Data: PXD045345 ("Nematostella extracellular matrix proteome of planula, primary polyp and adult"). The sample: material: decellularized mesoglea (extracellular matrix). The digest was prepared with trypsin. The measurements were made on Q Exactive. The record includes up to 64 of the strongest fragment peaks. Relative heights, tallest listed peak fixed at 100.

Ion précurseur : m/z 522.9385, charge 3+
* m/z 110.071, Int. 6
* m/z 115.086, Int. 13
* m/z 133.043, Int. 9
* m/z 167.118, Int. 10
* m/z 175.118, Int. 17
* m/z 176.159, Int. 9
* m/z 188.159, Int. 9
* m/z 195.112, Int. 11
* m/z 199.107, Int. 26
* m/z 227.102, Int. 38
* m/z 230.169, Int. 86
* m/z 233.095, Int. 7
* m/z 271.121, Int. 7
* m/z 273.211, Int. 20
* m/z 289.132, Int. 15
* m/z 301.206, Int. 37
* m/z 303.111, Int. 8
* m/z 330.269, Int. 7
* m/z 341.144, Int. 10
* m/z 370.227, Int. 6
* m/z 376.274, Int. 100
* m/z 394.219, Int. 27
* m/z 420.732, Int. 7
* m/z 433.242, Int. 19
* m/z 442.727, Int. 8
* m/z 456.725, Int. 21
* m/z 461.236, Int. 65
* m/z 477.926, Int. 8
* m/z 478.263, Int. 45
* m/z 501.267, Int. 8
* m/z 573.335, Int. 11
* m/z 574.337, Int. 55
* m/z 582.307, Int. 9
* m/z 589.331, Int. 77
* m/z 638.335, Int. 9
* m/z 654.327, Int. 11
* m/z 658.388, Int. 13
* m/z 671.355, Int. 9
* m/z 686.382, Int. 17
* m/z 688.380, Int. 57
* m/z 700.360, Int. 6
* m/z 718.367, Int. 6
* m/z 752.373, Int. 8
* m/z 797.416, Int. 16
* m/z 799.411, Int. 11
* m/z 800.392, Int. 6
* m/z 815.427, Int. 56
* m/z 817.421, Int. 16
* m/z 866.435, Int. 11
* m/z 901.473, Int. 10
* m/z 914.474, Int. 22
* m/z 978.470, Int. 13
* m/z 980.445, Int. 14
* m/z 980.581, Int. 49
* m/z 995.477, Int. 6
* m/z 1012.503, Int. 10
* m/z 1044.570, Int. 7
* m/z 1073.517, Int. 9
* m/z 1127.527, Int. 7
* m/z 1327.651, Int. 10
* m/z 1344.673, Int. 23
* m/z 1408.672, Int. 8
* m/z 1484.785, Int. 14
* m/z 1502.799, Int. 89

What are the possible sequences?
AC[Carbamidomethyl]K[TMT6plex]PENM[Oxidation]DK[TMT6plex]
Match confidence: high, 98%

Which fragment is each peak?
| m/z | ion |
|---|---|
| 133.043 | immonium C(cam) |
| 230.169 | whole tag |
| 341.144 | int. PEN |
| 376.274 | y(1) |
| 456.725 | b(6)-NH3++ |
| 574.337 | y(3)-CH4SO |
| 589.331 | b(3) |
| 638.335 | y(3) |
| 658.388 | a(4) |
| 686.382 | b(4) |
| 688.380 | y(4)-CH4SO |
| 752.373 | y(4) |
| 797.416 | b(5)-H2O |
| 815.427 | b(5) |
| 817.421 | y(5)-CH4SO |
| 914.474 | y(6)-CH4SO |
| 978.470 | y(6) |
| 1012.503 | b(7)-CH4SO |
| 1127.527 | b(8)-CH4SO |

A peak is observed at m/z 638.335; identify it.
The ion y(3) gives the peak at m/z 638.335; it corresponds to the last 3 residues (MDK), charge 1+.

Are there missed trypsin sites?
No site was missed.